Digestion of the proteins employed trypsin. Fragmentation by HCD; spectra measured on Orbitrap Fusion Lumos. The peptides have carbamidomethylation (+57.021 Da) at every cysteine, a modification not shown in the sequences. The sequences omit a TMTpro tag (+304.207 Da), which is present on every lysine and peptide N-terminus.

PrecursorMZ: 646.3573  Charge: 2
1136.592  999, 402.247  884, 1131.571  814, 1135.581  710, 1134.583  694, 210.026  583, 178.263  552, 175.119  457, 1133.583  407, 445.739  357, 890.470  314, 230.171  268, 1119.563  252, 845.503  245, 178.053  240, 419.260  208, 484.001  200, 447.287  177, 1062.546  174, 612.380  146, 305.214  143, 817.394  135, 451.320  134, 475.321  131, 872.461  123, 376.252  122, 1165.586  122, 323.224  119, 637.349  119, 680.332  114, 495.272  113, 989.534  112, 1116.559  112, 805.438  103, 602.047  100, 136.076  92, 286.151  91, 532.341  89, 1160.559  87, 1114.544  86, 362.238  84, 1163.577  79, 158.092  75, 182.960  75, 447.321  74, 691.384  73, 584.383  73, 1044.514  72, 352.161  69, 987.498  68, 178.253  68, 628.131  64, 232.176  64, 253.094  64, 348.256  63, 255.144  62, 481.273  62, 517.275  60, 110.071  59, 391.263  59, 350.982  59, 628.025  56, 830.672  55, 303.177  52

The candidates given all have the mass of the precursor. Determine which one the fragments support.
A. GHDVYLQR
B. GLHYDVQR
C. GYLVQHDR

Select B (GLHYDVQR). The matched b and y ions number 5 for A, 13 for B and 2 for C.

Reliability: 0.99
What each peak is: imm H 110.071; imm Y 136.076; y1-NH3 158.092; y1 175.119; y2-NH3 286.151; y2 303.177; cleaved tag 305.214; b1 362.238; y3 402.247; b5²⁺ 445.739; a2 447.321; b2 475.321; b6²⁺ 495.272; y4 517.275; a3 584.383; b3 612.380; precursor-H2O²⁺ 637.349; y5 680.332; y6 817.394; b5-H2O 872.461; b5 890.470; b6 989.534